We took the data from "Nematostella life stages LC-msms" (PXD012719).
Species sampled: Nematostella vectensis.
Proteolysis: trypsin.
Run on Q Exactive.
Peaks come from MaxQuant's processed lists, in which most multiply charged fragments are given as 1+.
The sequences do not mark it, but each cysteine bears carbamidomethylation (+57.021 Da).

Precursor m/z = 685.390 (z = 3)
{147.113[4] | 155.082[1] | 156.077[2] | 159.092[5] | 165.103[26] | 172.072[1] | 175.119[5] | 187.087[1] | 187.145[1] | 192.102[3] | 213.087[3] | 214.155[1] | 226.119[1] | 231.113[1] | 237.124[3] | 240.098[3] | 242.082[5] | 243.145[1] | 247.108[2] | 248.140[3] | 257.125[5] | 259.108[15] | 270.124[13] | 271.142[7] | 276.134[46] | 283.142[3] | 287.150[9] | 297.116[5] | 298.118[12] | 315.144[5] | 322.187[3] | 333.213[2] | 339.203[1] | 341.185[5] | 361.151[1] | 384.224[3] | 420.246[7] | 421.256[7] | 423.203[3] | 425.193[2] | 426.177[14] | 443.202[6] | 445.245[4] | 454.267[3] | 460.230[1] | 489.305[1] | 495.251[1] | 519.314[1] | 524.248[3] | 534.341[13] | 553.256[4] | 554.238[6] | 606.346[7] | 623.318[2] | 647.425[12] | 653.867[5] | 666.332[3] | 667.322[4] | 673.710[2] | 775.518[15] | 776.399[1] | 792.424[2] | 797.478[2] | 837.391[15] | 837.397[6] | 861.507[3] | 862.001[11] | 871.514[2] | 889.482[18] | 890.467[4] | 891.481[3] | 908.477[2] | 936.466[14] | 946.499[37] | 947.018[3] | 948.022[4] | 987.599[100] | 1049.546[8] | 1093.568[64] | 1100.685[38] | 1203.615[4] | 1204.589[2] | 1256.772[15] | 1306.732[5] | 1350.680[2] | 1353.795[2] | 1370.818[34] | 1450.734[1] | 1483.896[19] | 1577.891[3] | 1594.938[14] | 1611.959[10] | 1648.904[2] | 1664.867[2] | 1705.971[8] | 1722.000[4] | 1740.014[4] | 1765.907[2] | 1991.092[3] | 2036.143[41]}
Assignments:
175.119  y1 +R
322.187  y2 +F
421.256  y3 +V
534.341  y4 +I
647.425  y5 +I
775.518  y6 +K
987.599  y8 +PD
1100.685  y9 +L
1256.772  y11 +GV
1370.818  y12 +N
1483.896  y13 +I
1611.959  y14 +Q
1740.014  y15 +Q
315.144  b2 +QW
443.202  b3 +Q
1353.795  y12-NH3
1594.938  y14-NH3
797.478  y14-H2O++
1722.000  y15-H2O
861.507  y15-H2O++
862.001  y15-NH3++
298.118  b2-NH3
425.193  b3-H2O
426.177  b3-NH3
553.256  b4-H2O
554.238  b4-NH3
666.332  b5-H2O
667.322  b5-NH3
837.397  b7-H2O
936.466  b8-H2O
1049.546  b9-H2O
287.150  a2
172.072  internal-NG
213.087  internal-PD
257.125  internal-QQ
271.142  internal-NGV
341.185  internal-PDK
384.224  internal-INGV
454.267  internal-LPDK
159.092  W immonium
Likeliest peptide: QWQQINGVLPDKIIVFR
Posterior probability: 0.99
Chemical formula: C96H152N26O24
Bonds covered: 13 of 16
Observed mass: 2053.148 Da